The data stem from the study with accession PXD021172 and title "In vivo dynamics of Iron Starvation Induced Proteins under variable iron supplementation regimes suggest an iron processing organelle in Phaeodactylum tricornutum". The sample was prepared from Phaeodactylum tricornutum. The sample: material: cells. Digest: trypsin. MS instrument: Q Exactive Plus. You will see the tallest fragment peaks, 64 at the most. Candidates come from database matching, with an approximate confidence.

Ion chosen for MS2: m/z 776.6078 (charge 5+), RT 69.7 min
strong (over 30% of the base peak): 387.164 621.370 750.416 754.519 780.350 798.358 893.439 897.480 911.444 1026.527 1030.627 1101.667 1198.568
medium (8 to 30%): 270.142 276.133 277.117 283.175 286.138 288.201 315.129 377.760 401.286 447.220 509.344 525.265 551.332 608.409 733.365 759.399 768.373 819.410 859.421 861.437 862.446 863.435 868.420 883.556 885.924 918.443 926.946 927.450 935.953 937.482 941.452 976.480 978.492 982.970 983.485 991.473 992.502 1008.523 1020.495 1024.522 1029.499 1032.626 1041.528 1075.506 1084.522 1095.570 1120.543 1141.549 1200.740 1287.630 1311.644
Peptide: EFQADQPTH[Carbamidomethyl]VLFLDMGASAYTVSLVAFEPGKLIVK
Confidence in the match: very low
Alternative assignments: EFQAD[Carbamidomethyl]QPTHVLFLDMGASAYTVSLVAFEPGKLIVK, very low; EFQADQPTHVLFLD[Carbamidomethyl]MGASAYTVSLVAFEPGKLIVK, very low
Peak identities, taking the likeliest candidate:
754.519,y7
377.760,y7(2+)
883.556,y8 +E
1030.627,y9 +F
1101.667,y10 +A
551.332,y10(2+)
1200.740,y11 +V
277.117,b2 +EF
387.164,b3-18
283.175,int(PGK)
315.129,int(QAD)
447.220,int(VAFE)
509.344,int(PGKLI)
608.409,int(PGKLIV)